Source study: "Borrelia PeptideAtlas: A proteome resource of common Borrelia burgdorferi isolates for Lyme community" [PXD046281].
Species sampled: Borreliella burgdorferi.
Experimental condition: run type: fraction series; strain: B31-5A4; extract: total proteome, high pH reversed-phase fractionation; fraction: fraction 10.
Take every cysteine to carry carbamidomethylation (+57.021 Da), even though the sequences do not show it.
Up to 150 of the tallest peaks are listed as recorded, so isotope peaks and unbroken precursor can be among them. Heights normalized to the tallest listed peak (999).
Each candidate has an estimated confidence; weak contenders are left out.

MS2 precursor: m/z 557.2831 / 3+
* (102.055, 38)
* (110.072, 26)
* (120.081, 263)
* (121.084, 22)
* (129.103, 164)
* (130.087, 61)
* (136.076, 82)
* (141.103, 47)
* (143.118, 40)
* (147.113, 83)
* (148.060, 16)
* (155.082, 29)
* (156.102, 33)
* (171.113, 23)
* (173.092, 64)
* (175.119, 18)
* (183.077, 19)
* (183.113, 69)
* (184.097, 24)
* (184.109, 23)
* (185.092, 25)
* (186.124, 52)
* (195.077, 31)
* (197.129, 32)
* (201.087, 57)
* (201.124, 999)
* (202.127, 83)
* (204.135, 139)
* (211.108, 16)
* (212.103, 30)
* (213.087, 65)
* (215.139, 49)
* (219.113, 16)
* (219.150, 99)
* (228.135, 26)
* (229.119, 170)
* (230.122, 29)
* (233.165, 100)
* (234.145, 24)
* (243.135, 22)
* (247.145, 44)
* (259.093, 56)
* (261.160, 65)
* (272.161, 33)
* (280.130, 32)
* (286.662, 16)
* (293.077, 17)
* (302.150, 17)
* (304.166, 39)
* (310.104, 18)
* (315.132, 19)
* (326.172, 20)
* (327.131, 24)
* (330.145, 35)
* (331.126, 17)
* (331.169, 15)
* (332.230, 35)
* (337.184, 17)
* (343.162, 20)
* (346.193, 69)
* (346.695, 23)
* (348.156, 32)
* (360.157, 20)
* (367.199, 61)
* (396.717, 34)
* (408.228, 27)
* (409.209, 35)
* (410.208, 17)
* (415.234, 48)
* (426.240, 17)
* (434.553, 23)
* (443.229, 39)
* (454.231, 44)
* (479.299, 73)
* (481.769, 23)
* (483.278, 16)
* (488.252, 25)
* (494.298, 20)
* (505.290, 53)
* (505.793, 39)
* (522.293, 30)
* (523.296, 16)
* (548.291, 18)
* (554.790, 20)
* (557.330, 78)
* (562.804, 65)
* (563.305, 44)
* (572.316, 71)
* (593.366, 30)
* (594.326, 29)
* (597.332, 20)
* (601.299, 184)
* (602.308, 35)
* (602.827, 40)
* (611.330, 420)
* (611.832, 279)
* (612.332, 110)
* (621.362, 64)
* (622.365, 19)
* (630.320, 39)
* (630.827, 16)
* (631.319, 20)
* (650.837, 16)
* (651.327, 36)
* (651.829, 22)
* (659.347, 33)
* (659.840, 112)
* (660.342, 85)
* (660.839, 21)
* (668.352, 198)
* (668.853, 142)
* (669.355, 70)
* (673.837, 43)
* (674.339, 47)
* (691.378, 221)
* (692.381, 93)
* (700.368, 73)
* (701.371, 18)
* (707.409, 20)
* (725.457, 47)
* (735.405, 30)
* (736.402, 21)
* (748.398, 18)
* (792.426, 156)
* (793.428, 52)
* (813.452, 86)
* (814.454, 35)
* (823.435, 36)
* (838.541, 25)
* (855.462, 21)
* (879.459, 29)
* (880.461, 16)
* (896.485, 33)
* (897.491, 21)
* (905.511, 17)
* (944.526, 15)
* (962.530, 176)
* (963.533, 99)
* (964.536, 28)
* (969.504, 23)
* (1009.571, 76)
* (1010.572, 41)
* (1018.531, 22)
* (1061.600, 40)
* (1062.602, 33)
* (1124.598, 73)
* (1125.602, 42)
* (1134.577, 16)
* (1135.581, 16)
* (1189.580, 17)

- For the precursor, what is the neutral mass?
  Neutral mass: 1668.827 Da; formula: (m/z − 1.00728) × 3.

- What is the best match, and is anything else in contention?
  1. [Acetyl]-DLNPDLM[Oxidation]LVFSYGK | good, 90%

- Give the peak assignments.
  120.081 is Imm-F; 601.299 is y5+; 129.103 is y1-H2O+; 204.135 is y2+; 813.452 is y7+; 147.113 is y1+; 136.076 is Imm-Y; 1009.571 is y9-CH4SO+; 1124.598 is y10-CH4SO+; 700.368 is y6+; 130.087 is y1-NH3+; 367.199 is y3+; 186.124 is y2-H2O+; 454.231 is y4+; 1125.602 is y10-CH4SO+ isotope; 1010.572 is y9-CH4SO+ isotope; 814.454 is y7+ isotope; 602.308 is y5+ isotope; 896.485 is y8-CH4SO+; 121.084 is Imm-F isotope; 243.135 is a2+; 897.491 is y8-CH4SO+ isotope; 701.371 is y6+ isotope

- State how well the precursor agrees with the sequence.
  Using the theoretical m/z of 557.2762, one obtains an error of +12.3 ppm.

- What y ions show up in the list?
  y1, y2, y3, y4, y5, y6 and y7.

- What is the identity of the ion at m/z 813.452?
  Peak m/z 813.452 -> y7+: the last 7 residues (LVFSYGK), charge 1+.